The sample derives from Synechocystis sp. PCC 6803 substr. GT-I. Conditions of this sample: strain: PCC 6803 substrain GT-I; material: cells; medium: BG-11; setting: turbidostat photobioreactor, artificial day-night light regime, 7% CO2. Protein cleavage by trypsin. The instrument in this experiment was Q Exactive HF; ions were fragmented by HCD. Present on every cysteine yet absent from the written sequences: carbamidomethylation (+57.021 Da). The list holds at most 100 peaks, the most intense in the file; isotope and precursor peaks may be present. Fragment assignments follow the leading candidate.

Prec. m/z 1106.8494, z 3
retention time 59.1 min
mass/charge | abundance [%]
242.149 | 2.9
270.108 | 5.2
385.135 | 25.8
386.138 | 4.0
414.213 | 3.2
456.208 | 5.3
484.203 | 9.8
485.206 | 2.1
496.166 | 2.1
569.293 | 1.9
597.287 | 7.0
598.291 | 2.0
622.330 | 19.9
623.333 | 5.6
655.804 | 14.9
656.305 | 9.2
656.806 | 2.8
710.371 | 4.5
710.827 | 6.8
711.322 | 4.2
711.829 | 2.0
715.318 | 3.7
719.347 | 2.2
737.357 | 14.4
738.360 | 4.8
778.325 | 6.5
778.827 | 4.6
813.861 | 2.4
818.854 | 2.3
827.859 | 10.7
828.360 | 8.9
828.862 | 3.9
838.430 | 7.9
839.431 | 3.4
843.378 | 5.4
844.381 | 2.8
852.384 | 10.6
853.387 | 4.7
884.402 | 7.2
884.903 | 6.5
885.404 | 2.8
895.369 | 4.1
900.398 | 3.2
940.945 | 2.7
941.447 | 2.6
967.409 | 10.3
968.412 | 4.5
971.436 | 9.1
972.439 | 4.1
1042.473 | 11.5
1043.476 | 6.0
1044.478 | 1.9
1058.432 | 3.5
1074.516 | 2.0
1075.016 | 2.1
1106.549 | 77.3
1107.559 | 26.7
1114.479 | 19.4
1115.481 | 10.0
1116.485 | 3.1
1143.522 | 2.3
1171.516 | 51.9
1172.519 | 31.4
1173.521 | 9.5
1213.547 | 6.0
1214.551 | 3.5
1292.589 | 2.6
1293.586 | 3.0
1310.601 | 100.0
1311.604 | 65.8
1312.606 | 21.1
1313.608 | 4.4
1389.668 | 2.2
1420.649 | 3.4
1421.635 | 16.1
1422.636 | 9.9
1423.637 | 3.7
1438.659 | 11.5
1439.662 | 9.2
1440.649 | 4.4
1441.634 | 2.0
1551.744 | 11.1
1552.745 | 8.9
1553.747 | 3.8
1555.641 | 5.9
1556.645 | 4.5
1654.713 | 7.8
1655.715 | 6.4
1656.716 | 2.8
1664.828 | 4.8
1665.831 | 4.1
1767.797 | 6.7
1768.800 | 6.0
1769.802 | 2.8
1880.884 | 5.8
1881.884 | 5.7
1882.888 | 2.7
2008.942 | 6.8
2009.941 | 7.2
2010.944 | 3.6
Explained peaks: 622.330 (y5), 737.357 (y6), 852.384 (y7), 967.409 (y8), 1114.479 (y9), 1213.547 (y10), 1310.601 (y11), 655.804 (y11^2), 1438.659 (y12), 1551.744 (y13), 1664.828 (y14), 1074.516 (y19^2), 414.213 (b3), 715.318 (b5), 843.378 (b7), 900.398 (b8), 971.436 (b9), 1042.473 (b10), 1171.516 (b11), 1555.641 (b15), 778.325 (b15^2), 1654.713 (b16), 827.859 (b16^2), 1767.797 (b17), 884.402 (b17^2), 1880.884 (b18), 940.945 (b18^2), 2008.942 (b19), 1292.589 (y11-H2O), 1420.649 (y12-H2O), 1421.635 (y12-NH3), 710.827 (y12-H2O^2), 818.854 (b16-H2O^2), 1143.522 (a11), 242.149 (int LQ), 270.108 (int PGD), 385.135 (int PGDD), 484.203 (int PGDDV), 597.287 (int PGDDVL), 386.138 (int PGDD 13C), 485.206 (int PGDDV 13C), 598.291 (int PGDDVL 13C), 623.333 (y5 13C), 656.305 (y11^2 13C), 656.806 (y11^2 13C2), 738.360 (y6 13C), 778.827 (b15^2 13C), 828.360 (b16^2 13C), 828.862 (b16^2 13C2), 844.381 (b7 13C), 853.387 (y7 13C), 884.903 (b17^2 13C), 885.404 (b17^2 13C2), 941.447 (b18^2 13C), 968.412 (y8 13C), 972.439 (b9 13C), 1043.476 (b10 13C), 1044.478 (b10 13C2), 1075.016 (y19^2 13C), 1115.481 (y9 13C), 1116.485 (y9 13C2), 1172.519 (b11 13C), 1173.521 (b11 13C2), 1214.551 (y10 13C), 1293.586 (y11-H2O 13C), 1311.604 (y11 13C), 1312.606 (y11 13C2), 1313.608 (y11 13C3), 1422.636 (y12-NH3 13C), 1423.637 (y12-NH3 13C2), 1439.662 (y12 13C), 1552.745 (y13 13C), 1553.747 (y13 13C2), 1556.645 (b15 13C), 1655.715 (b16 13C), 1656.716 (b16 13C2), 1665.831 (y14 13C), 1768.800 (b17 13C), 1769.802 (b17 13C2), 1881.884 (b18 13C), 1882.888 (b18 13C2), 2009.941 (b19 13C), 2010.944 (b19 13C2)
Match: IYHWDGAGAAEPGDDVLLQPVFDDN[Deamidated]GNYIR
Certainty: 0.99
PTMs: deamidation on N25; Elemental formula: C149H212N38O49; Monoisotopic mass: 3317.5265 Da; Matched intensity: 83%; From protein: Sll1338 protein (sll1338, P74534); Protein positions: 94-123